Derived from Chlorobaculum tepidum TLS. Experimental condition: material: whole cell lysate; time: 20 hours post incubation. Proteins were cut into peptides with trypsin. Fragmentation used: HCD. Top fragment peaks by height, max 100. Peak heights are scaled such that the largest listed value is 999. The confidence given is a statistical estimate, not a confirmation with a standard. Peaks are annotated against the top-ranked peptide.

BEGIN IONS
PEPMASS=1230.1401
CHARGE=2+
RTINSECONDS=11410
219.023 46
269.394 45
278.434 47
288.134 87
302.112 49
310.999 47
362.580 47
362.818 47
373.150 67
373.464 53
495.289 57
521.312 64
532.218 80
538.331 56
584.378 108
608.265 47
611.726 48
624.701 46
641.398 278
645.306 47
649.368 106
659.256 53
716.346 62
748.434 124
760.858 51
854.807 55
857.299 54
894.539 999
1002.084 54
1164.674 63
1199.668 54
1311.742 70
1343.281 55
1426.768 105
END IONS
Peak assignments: int. TW 288.134, int. WD 302.112, int. AWD 373.150, y5 584.378, y6 641.398, b6-H2O 716.346, y9 894.539, y12 1164.674, y13 1311.742, y14 1426.768
Best hit: LAWDFTWLDFGNVPGVGPLQVK
Match probability: 0.90
Other contenders: none
Mods: none | Molecular formula: C119H171N27O30 | Theoretical neutral mass: 2458.2685 Da | Share of listed intensity explained: 58% | Protein: NADH dehydrogenase I, subunit 5 (ndhF, Q8KEB5) | Taxon: Chlorobaculum tepidum | Observed mass: 2458.266 Da | Order not fixed by the main ion series: L1-L8, G11-V13, P14-V16, P18-K22